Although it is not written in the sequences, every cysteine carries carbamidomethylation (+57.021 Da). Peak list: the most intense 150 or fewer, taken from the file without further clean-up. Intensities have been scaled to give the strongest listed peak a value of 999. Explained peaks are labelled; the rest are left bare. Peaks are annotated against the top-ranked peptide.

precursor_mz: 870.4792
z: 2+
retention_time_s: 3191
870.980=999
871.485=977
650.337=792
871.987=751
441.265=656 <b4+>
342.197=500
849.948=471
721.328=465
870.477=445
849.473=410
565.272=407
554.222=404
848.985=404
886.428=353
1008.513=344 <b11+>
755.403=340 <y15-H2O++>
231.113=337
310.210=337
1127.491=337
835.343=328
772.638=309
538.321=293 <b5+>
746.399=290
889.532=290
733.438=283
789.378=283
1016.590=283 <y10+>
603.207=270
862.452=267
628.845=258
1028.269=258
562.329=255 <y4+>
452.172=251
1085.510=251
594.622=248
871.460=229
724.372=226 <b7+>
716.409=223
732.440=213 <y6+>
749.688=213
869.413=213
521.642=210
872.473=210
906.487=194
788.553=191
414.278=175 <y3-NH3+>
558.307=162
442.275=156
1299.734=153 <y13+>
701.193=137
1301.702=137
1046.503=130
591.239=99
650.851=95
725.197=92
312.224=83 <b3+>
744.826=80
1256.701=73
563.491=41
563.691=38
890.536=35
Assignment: VLVEPDAGAGVAVMK(carb)LK (prob. 20%) / VLVEPDAGAGVAVMKLK(carb) (prob. 20%)

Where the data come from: Sample conditions: organism: Macaca fascicularis; material: sperm. The digestion used trypsin. Which instrument? timsTOF Pro.